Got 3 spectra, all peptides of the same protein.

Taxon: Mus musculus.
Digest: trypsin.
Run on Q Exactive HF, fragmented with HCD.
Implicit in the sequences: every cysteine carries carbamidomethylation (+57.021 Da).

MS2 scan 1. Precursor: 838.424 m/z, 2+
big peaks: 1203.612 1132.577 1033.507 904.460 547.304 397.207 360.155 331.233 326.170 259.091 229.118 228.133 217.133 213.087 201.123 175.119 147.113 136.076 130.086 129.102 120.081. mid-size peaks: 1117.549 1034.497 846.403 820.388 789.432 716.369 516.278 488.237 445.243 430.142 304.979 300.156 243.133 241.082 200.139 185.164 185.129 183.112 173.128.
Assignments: 120.081 -> Imm-F | 129.102 -> y1-H2O | 130.086 -> y1-NH3 | 147.113 -> y1 | 217.133 -> a2 | 300.156 -> internal DLA | 326.170 -> internal PDL | 331.233 -> y3 | 360.155 -> b3 | 397.207 -> internal PDLA | 547.304 -> y5 | 716.369 -> y13++ | 789.432 -> y7 | 904.460 -> y8 | 1033.507 -> y9 | 1132.577 -> y10 | 1203.612 -> y11
Peptide call: FPDLAVEDLETDALK
How sure: 99%
Also possible: none

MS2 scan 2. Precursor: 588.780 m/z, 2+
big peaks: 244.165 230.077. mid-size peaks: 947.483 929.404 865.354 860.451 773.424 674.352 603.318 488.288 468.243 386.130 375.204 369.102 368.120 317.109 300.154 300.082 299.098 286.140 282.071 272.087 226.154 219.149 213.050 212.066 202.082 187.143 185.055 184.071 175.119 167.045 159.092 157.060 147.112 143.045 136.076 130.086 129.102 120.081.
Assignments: 129.102 -> y1-H2O | 130.086 -> y1-NH3 | 147.112 -> y1 | 202.082 -> a2 | 212.066 -> b2-H2O | 213.050 -> b2-NH3 | 226.154 -> y2-H2O | 230.077 -> b2 | 244.165 -> y2 | 286.140 -> internal VAD | 299.098 -> b3-H2O | 300.082 -> b3-NH3 | 300.154 -> internal ADL | 317.109 -> b3 | 375.204 -> y3 | 386.130 -> b4-H2O | 488.288 -> y4 | 603.318 -> y5 | 674.352 -> y6 | 773.424 -> y7 | 860.451 -> y8 | 947.483 -> y9
Peptide call: NDSSVADLMPK
How sure: 99%
Also possible: none

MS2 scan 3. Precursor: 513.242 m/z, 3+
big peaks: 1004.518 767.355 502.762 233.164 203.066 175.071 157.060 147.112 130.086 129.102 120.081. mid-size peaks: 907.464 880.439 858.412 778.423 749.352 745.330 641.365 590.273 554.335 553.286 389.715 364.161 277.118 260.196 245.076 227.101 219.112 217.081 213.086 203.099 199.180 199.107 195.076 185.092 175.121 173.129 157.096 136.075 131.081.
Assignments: 120.081 -> Imm-F | 129.102 -> y1-H2O | 130.086 -> y1-NH3 | 147.112 -> y1 | 175.071 -> a2 | 199.107 -> internal TP | 203.066 -> b2 | 217.081 -> internal DE-CO | 227.101 -> internal PE | 245.076 -> internal DE | 260.196 -> y2 | 364.161 -> internal PEH | 389.715 -> y6++ | 502.762 -> y8++ | 553.286 -> y9++ | 554.335 -> y4 | 641.365 -> y5 | 745.330 -> internal PEHSFF | 778.423 -> y6 | 907.464 -> y7 | 1004.518 -> y8
Peptide call: SDETTPEHSFFLK
How sure: 99%
Also possible: none

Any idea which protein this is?
Protein phosphatase Slingshot homolog 2 (Ssh2, Q5SW75).

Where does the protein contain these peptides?
FPDLAVEDLETDALK (589-603), NDSSVADLMPK (901-911), SDETTPEHSFFLK (914-926).

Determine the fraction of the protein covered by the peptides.
39 of its 1423 residues (3%).